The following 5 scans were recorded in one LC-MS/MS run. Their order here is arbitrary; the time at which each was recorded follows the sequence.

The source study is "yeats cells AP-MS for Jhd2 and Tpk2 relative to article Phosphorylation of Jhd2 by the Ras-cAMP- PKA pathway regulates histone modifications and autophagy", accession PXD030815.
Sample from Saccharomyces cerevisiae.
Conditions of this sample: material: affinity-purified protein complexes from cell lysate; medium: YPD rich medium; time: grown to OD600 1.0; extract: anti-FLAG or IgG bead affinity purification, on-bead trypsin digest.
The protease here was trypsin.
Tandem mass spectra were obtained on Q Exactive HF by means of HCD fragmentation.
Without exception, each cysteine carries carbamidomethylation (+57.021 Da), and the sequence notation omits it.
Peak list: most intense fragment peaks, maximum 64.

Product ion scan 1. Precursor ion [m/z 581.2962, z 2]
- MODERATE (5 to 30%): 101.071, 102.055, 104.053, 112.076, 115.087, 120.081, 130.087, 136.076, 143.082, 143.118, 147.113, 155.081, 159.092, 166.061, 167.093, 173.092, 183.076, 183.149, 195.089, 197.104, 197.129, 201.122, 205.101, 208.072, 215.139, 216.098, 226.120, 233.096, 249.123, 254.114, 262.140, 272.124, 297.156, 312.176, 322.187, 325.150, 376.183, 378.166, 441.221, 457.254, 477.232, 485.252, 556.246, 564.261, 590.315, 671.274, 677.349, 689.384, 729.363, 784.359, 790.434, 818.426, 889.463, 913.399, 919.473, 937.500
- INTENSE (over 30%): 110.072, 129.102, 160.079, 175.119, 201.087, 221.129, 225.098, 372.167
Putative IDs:
#1 SHFLLSTNDK - firm
Fragment matches:
110.072: imm. H
120.081: imm. F
129.102: y1-H2O
130.087: y1-NH3
147.113: y1
197.104: a2
225.098: b2
262.140: y2
372.167: b3
376.183: y3
457.254: a4
477.232: y4
485.252: b4
564.261: y5
677.349: y6
790.434: y7
937.500: y8
Likely co-fragmented peptide: EAAAEVTNLDK, charge 2, m/z 580.79; its peaks: b2 201.087, b3 272.124, y5 590.315, y6 689.384, y7 818.426, y8 889.463
tR = 12.5 min

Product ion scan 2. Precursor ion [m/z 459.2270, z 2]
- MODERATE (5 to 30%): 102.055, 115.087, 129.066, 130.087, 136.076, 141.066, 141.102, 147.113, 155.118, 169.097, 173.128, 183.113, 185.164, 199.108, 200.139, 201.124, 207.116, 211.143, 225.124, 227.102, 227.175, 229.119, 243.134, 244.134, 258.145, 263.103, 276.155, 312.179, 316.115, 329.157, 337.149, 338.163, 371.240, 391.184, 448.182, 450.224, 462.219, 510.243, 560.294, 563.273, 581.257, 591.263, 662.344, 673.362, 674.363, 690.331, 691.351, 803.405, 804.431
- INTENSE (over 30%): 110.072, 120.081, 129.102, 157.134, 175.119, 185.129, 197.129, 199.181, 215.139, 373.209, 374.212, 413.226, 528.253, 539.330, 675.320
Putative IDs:
#1 ELFDTHR - firm
Fragment matches:
102.055: a1
110.072: imm. H
120.081: imm. F
175.119: y1
215.139: a2
225.124: b2-H2O
243.134: b2
263.103: FD internal
312.179: y2
329.157: y5-H2O++
338.163: y5++
413.226: y3
450.224: prec-H2O++
510.243: y4-H2O
528.253: y4
675.320: y5
tR = 11.2 min

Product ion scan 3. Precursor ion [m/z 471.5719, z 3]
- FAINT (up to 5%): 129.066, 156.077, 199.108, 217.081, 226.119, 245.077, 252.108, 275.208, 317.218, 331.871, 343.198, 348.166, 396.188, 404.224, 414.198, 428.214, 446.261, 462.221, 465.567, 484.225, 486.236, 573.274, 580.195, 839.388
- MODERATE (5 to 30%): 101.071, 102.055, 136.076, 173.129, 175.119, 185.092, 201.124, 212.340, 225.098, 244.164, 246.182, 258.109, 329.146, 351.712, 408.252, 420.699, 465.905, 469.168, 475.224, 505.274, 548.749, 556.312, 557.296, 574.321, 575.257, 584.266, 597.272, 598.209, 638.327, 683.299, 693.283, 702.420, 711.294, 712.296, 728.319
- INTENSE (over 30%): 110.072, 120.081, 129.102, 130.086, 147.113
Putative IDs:
#1 HSEDELKQEAVK - firm
Fragment matches:
101.071: imm. Q
102.055: imm. E
110.072: imm. H
129.102: y1-H2O
130.086: y1-NH3
147.113: y1
217.081: SE internal
225.098: b2
245.077: ED internal
246.182: y2
258.109: QE internal
317.218: y3
329.146: QEA internal
343.198: y6-NH3++
351.712: y6++
408.252: y7++
428.214: QEAV internal
446.261: y4
465.567: prec-H2O+++
465.905: prec-H2O+++ M+1
469.168: b4
475.224: b8-H2O++
484.225: b8++
548.749: b9++
556.312: y5-H2O
557.296: y5-NH3
574.321: y5
575.257: b10-H2O++
580.195: b5-H2O
584.266: b10++
598.209: b5
638.327: y11++
683.299: a6
693.283: b6-H2O
702.420: y6
711.294: b6
839.388: b7
tR = 8.7 min

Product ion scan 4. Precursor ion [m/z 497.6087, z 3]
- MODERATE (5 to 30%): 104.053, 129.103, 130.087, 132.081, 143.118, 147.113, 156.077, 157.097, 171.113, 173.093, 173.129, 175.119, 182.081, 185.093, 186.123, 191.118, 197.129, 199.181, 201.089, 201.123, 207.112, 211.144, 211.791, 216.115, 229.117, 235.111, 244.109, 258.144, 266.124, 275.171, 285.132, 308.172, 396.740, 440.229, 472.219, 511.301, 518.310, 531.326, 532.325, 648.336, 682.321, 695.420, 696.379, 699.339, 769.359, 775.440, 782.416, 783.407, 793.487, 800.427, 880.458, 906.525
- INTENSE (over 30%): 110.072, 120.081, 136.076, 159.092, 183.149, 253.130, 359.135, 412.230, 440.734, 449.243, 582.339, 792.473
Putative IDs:
#1 IGWDLNPIAVHQK - firm
Fragment matches:
110.072: imm. H
129.103: y1-H2O
130.087: y1-NH3
143.118: a2
147.113: y1
159.092: imm. W
171.113: b2
258.144: y2-NH3
275.171: y2
308.172: AVH internal
359.135: GWD internal
396.740: y7++
412.230: y3
472.219: b4
511.301: y4
518.310: PIAVH internal
582.339: y5
682.321: b6-NH3
695.420: y6
699.339: b6
775.440: y7-NH3
792.473: y7
906.525: y8
tR = 36.5 min

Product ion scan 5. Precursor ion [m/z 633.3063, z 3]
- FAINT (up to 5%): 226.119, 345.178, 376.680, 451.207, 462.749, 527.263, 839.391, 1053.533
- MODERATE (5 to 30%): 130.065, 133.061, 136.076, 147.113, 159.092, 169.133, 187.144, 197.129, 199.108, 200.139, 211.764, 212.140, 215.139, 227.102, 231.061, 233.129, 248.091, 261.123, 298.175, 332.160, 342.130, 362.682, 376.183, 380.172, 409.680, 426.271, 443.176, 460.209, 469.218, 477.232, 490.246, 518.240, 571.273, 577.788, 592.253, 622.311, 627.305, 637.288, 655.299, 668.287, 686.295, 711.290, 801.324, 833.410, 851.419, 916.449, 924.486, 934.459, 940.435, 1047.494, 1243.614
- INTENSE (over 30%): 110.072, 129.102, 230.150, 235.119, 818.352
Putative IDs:
#1 HPYAWPVTKPEDTKDN - firm
Fragment matches:
110.072: imm. H
133.061: y1
136.076: imm. Y
159.092: imm. W
169.133: PV-CO internal
197.129: PV internal
199.108: PE-CO internal
212.140: TK-H2O internal
227.102: PE internal
230.150: TK internal
231.061: y2-NH3
233.129: PY-CO internal
235.119: b2
248.091: y2
261.123: PY internal
298.175: PVT internal
332.160: PYA internal
342.130: PED internal
345.178: DTK internal
376.183: y3
376.680: b6++
380.172: b3-H2O
409.680: y7++
426.271: PVTK internal
443.176: PEDT internal
451.207: b4-H2O
460.209: y4-NH3
469.218: b4
477.232: y4
518.240: PYAW internal
571.273: PEDTK internal
592.253: y5
622.311: y11++
627.305: prec-H2O+++
637.288: b5-H2O
655.299: b5
686.295: PEDTKD internal
801.324: y7-NH3
818.352: y7
833.410: b7-H2O
851.419: b7
934.459: b8-H2O
1047.494: y9
1243.614: y11
tR = 12.8 min